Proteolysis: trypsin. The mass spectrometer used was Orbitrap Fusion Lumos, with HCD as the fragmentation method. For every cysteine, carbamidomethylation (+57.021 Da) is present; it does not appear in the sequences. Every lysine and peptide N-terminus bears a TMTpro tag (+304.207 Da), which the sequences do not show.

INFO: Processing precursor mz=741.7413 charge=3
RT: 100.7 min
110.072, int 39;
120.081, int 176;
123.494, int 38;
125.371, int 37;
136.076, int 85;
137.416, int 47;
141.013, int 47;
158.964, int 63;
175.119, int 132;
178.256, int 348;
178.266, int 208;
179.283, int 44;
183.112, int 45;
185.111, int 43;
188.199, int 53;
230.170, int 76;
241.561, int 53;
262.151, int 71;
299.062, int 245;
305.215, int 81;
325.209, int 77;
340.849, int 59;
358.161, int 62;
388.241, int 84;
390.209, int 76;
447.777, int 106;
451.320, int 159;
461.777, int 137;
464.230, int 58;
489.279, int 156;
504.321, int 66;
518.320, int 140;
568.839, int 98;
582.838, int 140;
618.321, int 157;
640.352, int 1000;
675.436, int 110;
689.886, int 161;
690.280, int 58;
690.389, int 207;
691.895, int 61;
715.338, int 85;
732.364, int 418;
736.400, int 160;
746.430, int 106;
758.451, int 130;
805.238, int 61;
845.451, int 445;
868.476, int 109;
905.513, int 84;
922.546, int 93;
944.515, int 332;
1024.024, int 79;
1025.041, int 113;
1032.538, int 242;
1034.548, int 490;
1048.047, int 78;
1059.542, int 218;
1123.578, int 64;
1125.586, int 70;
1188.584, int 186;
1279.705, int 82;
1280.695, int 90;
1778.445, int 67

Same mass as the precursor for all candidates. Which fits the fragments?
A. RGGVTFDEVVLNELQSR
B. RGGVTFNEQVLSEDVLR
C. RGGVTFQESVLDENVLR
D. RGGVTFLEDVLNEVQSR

Option D: RGGVTFLEDVLNEVQSR.

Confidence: secure
Fragment matches: 120.081 -> imm. F, 175.119 -> y(1), 262.151 -> y(2), 305.215 -> intact tag, 358.161 -> internal-LED, 388.241 -> b(5) 2+, 390.209 -> y(3), 461.777 -> b(6) 2+, 489.279 -> y(4), 518.320 -> b(7) 2+, 582.838 -> b(8) 2+, 618.321 -> y(5), 640.352 -> b(9) 2+, 689.886 -> b(10) 2+, 690.389 -> b(10) 2+ isotope, 715.338 -> y(6)-NH3, 732.364 -> y(6), 746.430 -> b(11) 2+, 758.451 -> b(5)-NH3, 845.451 -> y(7), 905.513 -> b(6)-NH3, 922.546 -> b(6), 944.515 -> y(8), 1025.041 -> b(16) 2+, 1059.542 -> y(9), 1188.584 -> y(10), 1279.705 -> b(9)